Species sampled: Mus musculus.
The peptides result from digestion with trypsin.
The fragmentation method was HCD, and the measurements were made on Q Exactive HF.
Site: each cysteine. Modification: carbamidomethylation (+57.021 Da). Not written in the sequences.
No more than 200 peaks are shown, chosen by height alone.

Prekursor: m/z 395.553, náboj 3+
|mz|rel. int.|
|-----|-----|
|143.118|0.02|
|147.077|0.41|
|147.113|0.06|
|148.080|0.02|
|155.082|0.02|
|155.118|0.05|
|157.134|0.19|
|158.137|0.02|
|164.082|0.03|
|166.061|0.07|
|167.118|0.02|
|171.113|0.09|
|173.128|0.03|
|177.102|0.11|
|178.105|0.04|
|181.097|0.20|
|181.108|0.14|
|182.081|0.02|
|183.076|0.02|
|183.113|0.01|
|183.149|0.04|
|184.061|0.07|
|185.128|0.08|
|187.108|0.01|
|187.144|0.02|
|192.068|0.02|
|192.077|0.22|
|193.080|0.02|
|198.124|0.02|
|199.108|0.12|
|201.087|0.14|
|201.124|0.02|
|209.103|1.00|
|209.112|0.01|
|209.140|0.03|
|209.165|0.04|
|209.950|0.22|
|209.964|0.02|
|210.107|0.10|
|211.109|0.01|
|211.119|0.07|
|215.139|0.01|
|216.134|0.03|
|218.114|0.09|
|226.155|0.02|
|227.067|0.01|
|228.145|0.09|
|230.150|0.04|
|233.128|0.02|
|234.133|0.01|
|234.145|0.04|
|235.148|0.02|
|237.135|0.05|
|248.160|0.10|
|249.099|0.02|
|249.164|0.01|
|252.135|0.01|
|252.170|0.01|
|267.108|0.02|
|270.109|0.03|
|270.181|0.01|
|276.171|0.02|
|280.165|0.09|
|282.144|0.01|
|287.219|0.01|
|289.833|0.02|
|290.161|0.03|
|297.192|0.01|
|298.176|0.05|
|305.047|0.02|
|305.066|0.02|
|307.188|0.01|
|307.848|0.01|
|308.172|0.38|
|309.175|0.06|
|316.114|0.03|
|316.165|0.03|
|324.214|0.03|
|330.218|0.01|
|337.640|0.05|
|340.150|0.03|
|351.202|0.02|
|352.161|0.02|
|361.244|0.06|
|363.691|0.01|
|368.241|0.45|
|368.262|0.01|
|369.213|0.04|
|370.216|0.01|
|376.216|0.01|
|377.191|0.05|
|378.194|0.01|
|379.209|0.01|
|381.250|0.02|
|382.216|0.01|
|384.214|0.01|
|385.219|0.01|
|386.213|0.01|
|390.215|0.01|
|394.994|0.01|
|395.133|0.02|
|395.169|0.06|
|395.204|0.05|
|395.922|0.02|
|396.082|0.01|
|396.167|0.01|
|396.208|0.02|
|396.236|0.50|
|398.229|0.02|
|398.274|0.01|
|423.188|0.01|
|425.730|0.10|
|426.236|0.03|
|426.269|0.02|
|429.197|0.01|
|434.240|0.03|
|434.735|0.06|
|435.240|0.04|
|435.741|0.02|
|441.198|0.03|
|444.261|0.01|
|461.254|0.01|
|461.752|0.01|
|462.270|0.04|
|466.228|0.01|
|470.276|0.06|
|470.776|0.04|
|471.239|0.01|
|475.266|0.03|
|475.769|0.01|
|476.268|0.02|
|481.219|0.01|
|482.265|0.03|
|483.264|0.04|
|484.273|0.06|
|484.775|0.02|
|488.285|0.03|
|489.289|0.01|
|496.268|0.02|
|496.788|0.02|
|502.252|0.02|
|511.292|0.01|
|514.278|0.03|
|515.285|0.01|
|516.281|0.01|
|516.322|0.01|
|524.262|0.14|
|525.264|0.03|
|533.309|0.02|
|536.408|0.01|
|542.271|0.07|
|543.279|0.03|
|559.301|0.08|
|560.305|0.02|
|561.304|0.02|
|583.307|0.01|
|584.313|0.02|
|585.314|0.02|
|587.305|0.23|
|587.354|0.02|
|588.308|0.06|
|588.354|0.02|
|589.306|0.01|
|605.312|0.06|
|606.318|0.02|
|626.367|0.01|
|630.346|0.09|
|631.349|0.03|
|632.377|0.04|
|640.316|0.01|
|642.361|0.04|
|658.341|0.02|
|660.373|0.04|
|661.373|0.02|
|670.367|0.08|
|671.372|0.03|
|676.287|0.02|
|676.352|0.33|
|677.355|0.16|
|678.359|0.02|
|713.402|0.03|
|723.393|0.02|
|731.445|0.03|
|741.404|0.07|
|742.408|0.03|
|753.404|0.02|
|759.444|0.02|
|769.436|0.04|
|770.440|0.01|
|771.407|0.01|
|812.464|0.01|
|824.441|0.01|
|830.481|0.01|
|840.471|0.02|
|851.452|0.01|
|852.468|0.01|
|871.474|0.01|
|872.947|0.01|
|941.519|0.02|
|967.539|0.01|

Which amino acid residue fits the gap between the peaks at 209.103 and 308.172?
The gap amounts to 99.069; the matching residue is valine (V) at residue mass 99.068.

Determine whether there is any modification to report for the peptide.
No reportable modification.

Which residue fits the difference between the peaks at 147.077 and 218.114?
The gap is 71.037, which matches alanine (A), residue mass 71.037.

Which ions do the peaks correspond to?
y1 (147.08); y2 (218.11); b2 (209.10); b3 (308.17); b5 (542.27); b6 (670.37); b7 2+ (384.21); b8 2+ (434.74); b9 (967.54); b9 2+ (484.27); y2-NH3 (201.09); b3-H2O (290.16); b4-H2O (377.19); b5-H2O (524.26); b8-H2O 2+ (425.73); b9-H2O 2+ (475.27); a2 (181.11); a5 (514.28); int PTV-H2O (280.17); int PTV (298.18); int PTVA (369.21); int KPTV (426.27); int VSFK (462.27); int HVSF (471.24); y1 iso1 (148.08); b3 iso1 (309.18); int PTVA iso1 (370.22); b4-H2O iso1 (378.19); b8-H2O 2+ iso1 (426.24); b8 2+ iso1 (435.24); b8 2+ iso2 (435.74); b9-H2O 2+ iso1 (475.77); b9-H2O 2+ iso2 (476.27); b9 2+ iso1 (484.78); a5 iso1 (515.29); b5-H2O iso1 (525.26); b5 iso1 (543.28); b6 iso1 (671.37)

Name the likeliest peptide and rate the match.
AHVSFKPTVAQ (0.99)

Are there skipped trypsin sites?
None.

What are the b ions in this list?
b2, b3, b5, b6, b7, b8 and b9.

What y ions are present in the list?
y1 and y2.